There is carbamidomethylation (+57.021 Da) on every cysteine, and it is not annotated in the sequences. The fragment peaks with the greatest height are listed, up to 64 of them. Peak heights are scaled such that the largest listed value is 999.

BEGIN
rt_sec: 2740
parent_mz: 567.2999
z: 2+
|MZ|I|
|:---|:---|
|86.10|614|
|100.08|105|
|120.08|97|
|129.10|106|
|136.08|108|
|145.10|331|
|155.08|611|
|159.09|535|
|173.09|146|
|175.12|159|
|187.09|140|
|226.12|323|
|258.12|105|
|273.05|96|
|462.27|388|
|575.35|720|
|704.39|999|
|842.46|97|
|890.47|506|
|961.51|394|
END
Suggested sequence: ATAWELSSLR [firm]
Mods: none | Explained intensity: 89% | Measured neutral mass: 1132.585 Da | Order taken from the database: A1-T2, S7-L9
Ion assignments: Imm-L/I (86.10), a2 (145.10), b2-18 (155.08), Imm-W (159.09), b2 (173.09), y1 (175.12), b3-18 (226.12), int(AW) (258.12), y4 (462.27), y5 (575.35), y6 (704.39), y7 (890.47), y8 (961.51)

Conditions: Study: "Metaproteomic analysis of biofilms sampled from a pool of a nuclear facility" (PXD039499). Sample details: organism: biofilm bacterial community (Sphingomonas, Caulobacter, Acidovorax); material: biofilm scraped from pool wall; setting: storage pool for radioactive materials in a nuclear facility. The proteins were cleaved with trypsin. Which instrument? Q Exactive HF.